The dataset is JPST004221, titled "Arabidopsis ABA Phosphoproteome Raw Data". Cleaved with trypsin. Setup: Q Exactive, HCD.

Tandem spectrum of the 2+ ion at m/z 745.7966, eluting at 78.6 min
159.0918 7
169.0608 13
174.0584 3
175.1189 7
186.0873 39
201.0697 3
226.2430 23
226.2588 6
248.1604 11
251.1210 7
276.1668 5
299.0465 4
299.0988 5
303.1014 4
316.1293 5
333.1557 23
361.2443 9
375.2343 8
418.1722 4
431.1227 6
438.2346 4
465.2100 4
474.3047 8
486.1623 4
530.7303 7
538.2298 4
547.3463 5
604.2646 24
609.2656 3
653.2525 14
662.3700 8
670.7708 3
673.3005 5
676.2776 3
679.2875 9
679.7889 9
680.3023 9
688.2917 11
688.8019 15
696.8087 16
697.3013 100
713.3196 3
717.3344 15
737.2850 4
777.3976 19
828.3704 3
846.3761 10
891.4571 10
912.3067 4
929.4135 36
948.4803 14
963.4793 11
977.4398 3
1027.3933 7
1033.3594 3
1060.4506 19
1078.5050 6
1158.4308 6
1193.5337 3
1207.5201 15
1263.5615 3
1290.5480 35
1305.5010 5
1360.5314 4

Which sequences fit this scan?
GQFMT[+79.9663]EY[+79.9663]VVTR
Probability: 99%
Alternatives: none

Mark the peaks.
175.1189 y1 +R | 276.1668 y2 +T | 375.2343 y3 +V | 474.3047 y4 +V | 717.3344 y5 +Y[+79.9663] | 846.3761 y6 +E | 1027.3933 y7 +T[+79.9663] | 1158.4308 y8 +M | 1305.5010 y9 +F | 653.2525 y9^2 | 186.0873 b2 +GQ | 333.1557 b3 +F | 828.3704 y6-H2O | 929.4135 y7-H3PO4 | 465.2100 y7-H3PO4^2 | 1060.4506 y8-H3PO4 | 530.7303 y8-H3PO4^2 | 1207.5201 y9-H3PO4 | 604.2646 y9-H3PO4^2 | 169.0608 b2-NH3 | 316.1293 b3-NH3 | 676.2776 b6-H3PO4 | 696.8087 p-H3PO4^2 | 737.2850 p-NH3^2

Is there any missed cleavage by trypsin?
No.